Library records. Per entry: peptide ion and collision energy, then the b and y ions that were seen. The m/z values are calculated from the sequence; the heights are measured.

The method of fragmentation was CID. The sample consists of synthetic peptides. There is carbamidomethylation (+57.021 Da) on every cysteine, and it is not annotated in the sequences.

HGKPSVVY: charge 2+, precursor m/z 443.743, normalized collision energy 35
182.0812=0.193 <y1>
195.0876=0.070 <b2>
254.1373=0.035 <b5++>
281.1496=0.631 <y2>
303.6715=0.088 <b6++>
323.1826=0.105 <b3>
353.2057=1.000 <b7++>
420.2354=0.140 <b4>
507.2674=0.035 <b5>
564.3028=0.035 <y5>
606.3358=0.368 <b6>
692.3978=0.018 <y6>
705.4042=0.193 <b7>
749.4192=0.158 <y7>

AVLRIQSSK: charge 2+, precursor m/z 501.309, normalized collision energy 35
147.1128=0.070 <y1>
171.1128=0.110 <b2>
225.1214=0.010 <y4++>
234.1448=0.170 <y2>
277.1947=0.010 <b5++>
284.1969=0.030 <b3>
321.1768=0.460 <y3>
341.2239=0.040 <b6++>
359.7140=0.030 <y6++>
384.7400=0.070 <b7++>
416.2560=0.360 <y7++>
428.2560=0.050 <b8++>
440.2980=0.280 <b4>
449.2354=0.140 <y4>
465.7902=0.760 <y8++>
553.3820=0.220 <b5>
562.3195=0.190 <y5>
681.4406=1.000 <b6>
718.4206=0.170 <y6>
768.4727=0.500 <b7>
831.5047=0.490 <y7>
855.5047=0.830 <b8>

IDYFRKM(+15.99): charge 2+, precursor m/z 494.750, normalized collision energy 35
166.0532=0.040 <y1>
229.1183=0.060 <b2>
294.1482=0.020 <y2>
380.6942=1.000 <y5++>
392.1816=0.020 <b3>
412.2267=0.020 <b6++>
438.2076=0.330 <y6++>
450.2493=0.060 <y3>
597.3177=0.120 <y4>
695.3511=0.020 <b5>
760.3810=0.170 <y5>
823.4461=0.090 <b6>
875.4080=0.050 <y6>

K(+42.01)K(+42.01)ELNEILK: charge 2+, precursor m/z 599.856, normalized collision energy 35
260.1969=0.280 <y2>
292.1761=0.010 <b4++>
341.2183=0.340 <b2>
373.2809=0.220 <y3>
413.7189=0.080 <b6++>
470.2609=0.320 <b3>
502.3235=0.110 <y4>
514.8030=0.090 <y8++>
526.8030=0.070 <b8++>
583.3450=0.170 <b4>
616.3665=0.170 <y5>
697.3879=0.080 <b5>
729.4505=0.270 <y6>
826.4305=0.320 <b6>
858.4931=1.000 <y7>
939.5146=0.270 <b7>
1028.5986=0.120 <y8>
1052.5986=0.200 <b8>

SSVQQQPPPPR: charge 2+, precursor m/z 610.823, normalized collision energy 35
272.1717=0.020 <y2>
369.2245=0.060 <y3>
402.1983=0.030 <b4>
466.2773=0.150 <y4>
474.2565=0.050 <y8++>
523.7907=0.070 <y9++>
530.2569=0.060 <b5>
563.3300=1.000 <y5>
658.3155=0.330 <b6>
691.3886=0.120 <y6>
755.3682=0.050 <b7>
819.4471=0.080 <y7>
852.4210=0.040 <b8>
947.5057=0.020 <y8>
949.4738=0.020 <b9>

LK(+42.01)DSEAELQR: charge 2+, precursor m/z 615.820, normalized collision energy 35
284.1969=0.280 <b2>
303.1775=0.080 <y2>
399.2238=0.170 <b3>
416.2616=0.200 <y3>
416.7116=0.020 <y7++>
486.2558=0.040 <b4>
545.3042=0.120 <y4>
559.2778=0.130 <y9++>
686.3356=0.040 <b6>
745.3839=0.080 <y6>
815.3781=0.070 <b7>
832.4159=0.230 <y7>
928.4622=0.050 <b8>
947.4429=1.000 <y8>
1056.5208=0.050 <b9>
1117.5483=0.010 <y9>

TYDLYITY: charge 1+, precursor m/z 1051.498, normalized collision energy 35
380.1452=0.060 <b3>
493.2293=0.100 <b4>
559.2762=0.060 <y4>
656.2926=0.420 <b5>
672.3603=0.020 <y5>
769.3767=0.860 <b6>
787.3873=0.030 <y6>
870.4244=1.000 <b7>

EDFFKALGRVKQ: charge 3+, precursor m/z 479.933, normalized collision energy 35
147.0764=0.118 <y1>
245.0768=0.059 <b2>
294.1848=0.059 <y5++>
350.7269=0.118 <y6++>
374.2398=0.088 <y3>
386.2454=0.412 <y7++>
426.2185=0.059 <b7++>
450.2929=0.500 <y8++>
454.7292=0.059 <b8++>
523.8271=0.265 <y9++>
530.3409=0.029 <y4>
582.3140=0.147 <b10++>
587.3624=0.177 <y5>
597.3613=0.412 <y10++>
646.3615=1.000 <b11++>
654.8748=0.206 <y11++>
700.4464=0.029 <y6>
771.4835=0.059 <y7>

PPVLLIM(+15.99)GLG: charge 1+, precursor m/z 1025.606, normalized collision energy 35
294.1812=0.030 <b3>
407.2653=0.250 <b4>
506.2643=0.020 <y5>
520.3494=0.350 <b5>
619.3484=0.030 <y6>
633.4334=0.590 <b6>
732.4324=0.080 <y7>
780.4688=0.380 <b7>
831.5009=0.020 <y8>
837.4903=0.250 <b8>
928.5536=0.050 <y9>
950.5743=1.000 <b9>

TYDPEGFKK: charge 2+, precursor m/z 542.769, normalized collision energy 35
240.1525=0.060 <y4++>
265.1183=0.240 <b2>
275.2078=0.020 <y2>
353.2001=0.130 <y6++>
380.1452=0.460 <b3>
410.7136=0.170 <y7++>
422.2762=0.020 <y3>
469.7163=0.150 <b8++>
477.1980=0.080 <b4>
479.2976=0.120 <y4>
492.2453=0.090 <y8++>
606.2406=0.020 <b5>
608.3402=0.020 <y5>
705.3930=1.000 <y6>
810.3304=0.070 <b7>
820.4199=0.670 <y7>
938.4254=0.060 <b8>

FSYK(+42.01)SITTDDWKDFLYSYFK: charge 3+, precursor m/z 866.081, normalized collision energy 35
294.1812=0.010 <y2>
398.1711=0.010 <b3>
457.2445=0.010 <y3>
544.2766=0.060 <y4>
568.2766=0.080 <b4>
600.7746=0.010 <b10++>
605.8108=0.060 <y9++>
655.3086=0.020 <b5>
698.8505=0.260 <y10++>
707.3399=0.090 <y5>
756.3639=0.150 <y11++>
757.8618=0.050 <b12++>
768.3926=0.040 <b6>
813.8774=0.200 <y12++>
815.3752=0.090 <b13++>
820.4240=0.090 <y6>
888.9094=0.020 <b14++>
914.9250=0.440 <y14++>
945.4514=0.040 <b15++>
967.4924=0.050 <y7>
970.4880=0.020 <b8>
971.4671=0.230 <y15++>
1014.9831=1.000 <y16++>
1026.9832=0.010 <b16++>
1070.4991=0.020 <b17++>
1082.5193=0.110 <y8>
1085.5150=0.030 <b9>
1100.0359=0.380 <y17++>
1152.0308=0.020 <b18++>
1181.5675=0.420 <y18++>
1200.5419=0.050 <b10>
1210.6143=0.010 <y9>
1225.5649=0.160 <b19++>
1396.6936=0.020 <y10>
1511.7206=0.010 <y11>